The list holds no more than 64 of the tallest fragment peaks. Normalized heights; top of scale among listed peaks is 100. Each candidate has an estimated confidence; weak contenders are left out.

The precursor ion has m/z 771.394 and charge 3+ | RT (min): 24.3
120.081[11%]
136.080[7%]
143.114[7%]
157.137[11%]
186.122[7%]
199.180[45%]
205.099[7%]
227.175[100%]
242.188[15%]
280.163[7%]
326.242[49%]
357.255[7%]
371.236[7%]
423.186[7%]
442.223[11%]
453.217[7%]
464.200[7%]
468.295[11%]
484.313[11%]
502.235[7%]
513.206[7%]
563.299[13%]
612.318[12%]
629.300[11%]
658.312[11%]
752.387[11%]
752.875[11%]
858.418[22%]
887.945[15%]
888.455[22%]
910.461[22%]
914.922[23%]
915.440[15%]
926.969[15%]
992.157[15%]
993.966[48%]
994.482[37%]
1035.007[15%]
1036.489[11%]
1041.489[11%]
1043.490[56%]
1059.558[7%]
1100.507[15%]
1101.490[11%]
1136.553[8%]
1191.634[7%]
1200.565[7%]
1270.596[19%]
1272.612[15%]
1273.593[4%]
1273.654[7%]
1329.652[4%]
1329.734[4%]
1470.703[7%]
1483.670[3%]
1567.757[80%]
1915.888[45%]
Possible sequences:
  LLVASNFPSIAVHSAM(ox)PQEER (confidence 0.90)
Mods: oxidation on M16
Elemental formula: C101H162N28O32S
Calculated mass: 2311.1631 Da
Intensity explained: 52%
Backbone bonds with an ion: 8 of 20
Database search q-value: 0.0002
Fragment annotation: 120.081 = Imm-F, 199.180 = a2, 227.175 = b2, 326.242 = b3, 484.313 = b5, 658.312 = y5, 914.922 = y16^2, 993.966 = y18^2, 1035.007 = y19-NH3^2, 1043.490 = y19^2, 1270.596 = y11, 1470.703 = y13, 1567.757 = y14, 1915.888 = y17

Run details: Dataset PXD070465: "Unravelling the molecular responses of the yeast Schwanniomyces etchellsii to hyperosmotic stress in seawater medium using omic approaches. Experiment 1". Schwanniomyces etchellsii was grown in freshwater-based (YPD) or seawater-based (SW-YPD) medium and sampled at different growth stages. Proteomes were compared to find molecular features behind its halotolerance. Recorded for this sample: organism: Schwanniomyces etchellsii; strain: CECT 11406; material: yeast cells. Digestion: trypsin. MS/MS acquired on TripleTOF 6600+.